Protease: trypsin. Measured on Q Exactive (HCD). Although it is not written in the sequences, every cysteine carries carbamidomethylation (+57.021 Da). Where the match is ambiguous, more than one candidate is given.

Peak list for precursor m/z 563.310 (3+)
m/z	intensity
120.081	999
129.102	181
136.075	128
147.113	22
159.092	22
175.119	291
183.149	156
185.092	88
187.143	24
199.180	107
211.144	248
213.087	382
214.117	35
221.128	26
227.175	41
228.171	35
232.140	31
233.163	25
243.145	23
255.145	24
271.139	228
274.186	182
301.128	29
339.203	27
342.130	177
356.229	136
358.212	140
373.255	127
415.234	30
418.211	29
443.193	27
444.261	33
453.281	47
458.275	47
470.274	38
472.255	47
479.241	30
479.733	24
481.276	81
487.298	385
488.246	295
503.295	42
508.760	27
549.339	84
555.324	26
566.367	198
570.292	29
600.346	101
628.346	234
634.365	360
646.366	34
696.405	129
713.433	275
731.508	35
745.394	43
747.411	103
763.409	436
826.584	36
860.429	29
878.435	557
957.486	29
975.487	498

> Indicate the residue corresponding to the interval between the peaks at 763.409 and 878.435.
The distance between the peaks is 115.026, which fits the residue mass of aspartate (D), 115.027.

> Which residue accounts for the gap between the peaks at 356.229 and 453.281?
The separation is 97.052, consistent with proline (P) at residue mass 97.053.

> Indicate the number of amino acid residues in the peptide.
13 amino acid residues.

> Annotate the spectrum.
120.081 is F immonium; 175.119 is y1; 183.149 is PL-CO internal; 185.092 is PD-CO internal; 211.144 is PL internal; 213.087 is PD internal; 214.117 is NV internal; 274.186 is y2; 339.203 is b2-NH3; 342.130 is PDE internal; 356.229 is b2; 358.212 is PLF internal; 373.255 is y3; 453.281 is b3; 470.274 is y4-NH3; 479.241 is y8-H2O++; 479.733 is y8-NH3++; 487.298 is y4; 488.246 is y8++; 549.339 is b4-NH3; 566.367 is b4; 570.292 is PLFPD internal; 600.346 is K(gg)PLF internal; 634.365 is y5; 696.405 is b5-NH3; 713.433 is b5; 745.394 is y6-H2O; 763.409 is y6; 860.429 is y7-H2O; 878.435 is y7; 957.486 is y8-H2O; 975.487 is y8

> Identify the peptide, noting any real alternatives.
LK(gg)PLFPDEFNVVR 99%

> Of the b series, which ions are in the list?
b2, b3, b4 and b5.

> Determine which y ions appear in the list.
y1, y2, y3, y4, y5, y6, y7 and y8.

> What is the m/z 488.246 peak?
What appears at m/z 488.246 is y8++, namely the last 8 residues (PDEFNVVR), charge 2+.